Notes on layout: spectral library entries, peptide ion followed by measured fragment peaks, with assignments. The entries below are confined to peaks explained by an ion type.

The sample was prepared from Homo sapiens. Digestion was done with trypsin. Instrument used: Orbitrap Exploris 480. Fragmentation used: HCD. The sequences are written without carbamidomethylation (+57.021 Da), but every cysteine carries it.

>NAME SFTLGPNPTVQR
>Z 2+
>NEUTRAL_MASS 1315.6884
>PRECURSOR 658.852
120.081,"104" = imm. F
175.119,"111" = y1
187.144,"111" = internal TL-CO
197.128,"32" = internal TL-H2O
207.113,"411" = a2
212.102,"70" = internal PN
215.138,"68" = internal TL
235.108,"296" = b2
249.124,"37" = internal FT
269.124,"35" = internal GPN
303.175,"66" = y2
318.144,"286" = b3-H2O
336.155,"183" = b3
402.245,"34" = y3
406.223,"115" = y7^2
431.230,"41" = b4-H2O
434.734,"42" = y8^2
600.345,"346" = y5
714.392,"70" = y6
811.440,"597" = y7
868.461,"999" = y8
981.544,"232" = y9
1082.595,"179" = y10
$$$$
Probability: 99%

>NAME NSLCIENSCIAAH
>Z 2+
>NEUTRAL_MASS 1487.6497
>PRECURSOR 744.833
110.071,"222" = imm. H
133.044,"410" = imm. C(cam)
156.077,"824" = y1
174.088,"488" = a2
184.073,"199" = b2-H2O
202.083,"946" = b2
227.115,"375" = y2
246.128,"358" = internal LC-CO
274.122,"548" = internal LC
297.157,"495" = b3-H2O
298.150,"708" = y3
315.167,"999" = b3
361.155,"147" = internal SLC
403.165,"137" = internal CIE
411.236,"195" = y4
475.200,"287" = b4
571.261,"165" = y5
658.297,"251" = y6
772.344,"439" = y7
883.384,"139" = y8-H2O
884.356,"181" = y8-NH3
901.384,"990" = y8
1014.458,"763" = y9
1157.477,"157" = y10-NH3
1174.502,"648" = y10
$$$$
Probability: 99%

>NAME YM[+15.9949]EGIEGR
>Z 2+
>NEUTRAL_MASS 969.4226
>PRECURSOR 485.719
136.076,"999" = imm. Y
158.092,"131" = y1-NH3
175.120,"201" = y1
232.141,"235" = y2
247.107,"138" = b2-CH4SO
311.105,"138" = b2
361.185,"127" = y3
453.719,"210" = prec-CH4SO^2
474.269,"95" = y4
531.288,"438" = y5
642.322,"137" = y6-H2O
660.331,"889" = y6
743.371,"267" = y7-CH4SO
807.360,"127" = y7
$$$$
Probability: 99%

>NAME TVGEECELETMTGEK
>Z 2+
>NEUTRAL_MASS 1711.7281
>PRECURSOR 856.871
129.102,"65" = y1-H2O
130.086,"27" = y1-NH3
147.112,"57" = y1
159.076,"65" = internal TG
173.128,"999" = a2
187.071,"172" = internal GE
201.123,"293" = b2
258.144,"125" = b3
259.091,"27" = internal EE
272.070,"36" = internal EC-H2O
290.081,"79" = internal EC
316.113,"81" = internal GEE
333.179,"98" = y3
359.192,"31" = a4
387.187,"41" = b4
434.223,"146" = y4
476.145,"28" = internal GEEC
498.220,"28" = b5-H2O
565.264,"115" = y5
666.311,"231" = y6
777.347,"47" = y7-H2O
795.353,"252" = y7
908.438,"263" = y8
1019.470,"36" = y9-H2O
1037.480,"196" = y9
1180.483,"32" = y10-NH3
1197.512,"298" = y10
1308.545,"60" = y11-H2O
1326.552,"193" = y11
1512.619,"475" = y13
$$$$
Probability: 99%